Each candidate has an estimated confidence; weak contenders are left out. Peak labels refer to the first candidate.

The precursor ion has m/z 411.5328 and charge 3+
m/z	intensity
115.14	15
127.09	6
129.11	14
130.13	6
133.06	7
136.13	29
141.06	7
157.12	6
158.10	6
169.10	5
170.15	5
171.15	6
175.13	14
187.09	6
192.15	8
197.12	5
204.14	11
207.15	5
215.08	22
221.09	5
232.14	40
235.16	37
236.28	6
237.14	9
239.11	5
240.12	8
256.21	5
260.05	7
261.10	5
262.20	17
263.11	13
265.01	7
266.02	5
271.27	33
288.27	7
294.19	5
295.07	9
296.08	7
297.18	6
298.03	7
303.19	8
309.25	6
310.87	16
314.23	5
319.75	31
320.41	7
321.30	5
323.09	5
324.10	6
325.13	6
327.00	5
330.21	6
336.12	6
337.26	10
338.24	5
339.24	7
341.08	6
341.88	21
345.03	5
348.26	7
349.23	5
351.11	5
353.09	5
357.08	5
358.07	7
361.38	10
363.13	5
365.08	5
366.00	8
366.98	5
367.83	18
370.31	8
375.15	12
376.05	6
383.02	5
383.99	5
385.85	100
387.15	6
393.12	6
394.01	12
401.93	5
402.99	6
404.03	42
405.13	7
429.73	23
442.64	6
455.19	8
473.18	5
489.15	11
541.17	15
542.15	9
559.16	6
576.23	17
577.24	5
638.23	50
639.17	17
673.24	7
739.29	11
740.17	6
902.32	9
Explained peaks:
- y1+ +R, 175.13
- y2+ +G, 232.14
- y3+ +A, 303.19
- y4+ +T, 404.03
- y5+ +H, 541.17
- y5++, 271.27
- y6+ +P, 638.23
- y6++, 319.75
- y7+ +T, 739.29
- y8+ +Y, 902.32
- y2-NH3+, 215.08
- y5-H2O++, 262.20
- y7-H2O++, 361.38
- a2+, 204.14
- Y immonium, 136.13
- y4+ iso1, 405.13
- y6+ iso1, 639.17
- y7+ iso1, 740.17
Peptide: AC(+57.02)VYTPHTAGR
Conf.: confident
Modified residues: carbamidomethylation on C2
Bond coverage: 8 of 10
Observed mass: 1231.577 Da

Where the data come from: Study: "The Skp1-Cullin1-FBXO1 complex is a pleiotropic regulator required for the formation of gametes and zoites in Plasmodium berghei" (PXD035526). The sample material stems from Plasmodium berghei anka. Sample conditions: strain: ANKA; extract: anti-HA co-immunoprecipitation. Fragments were measured at unit resolution, so match them within 0.5 m/z.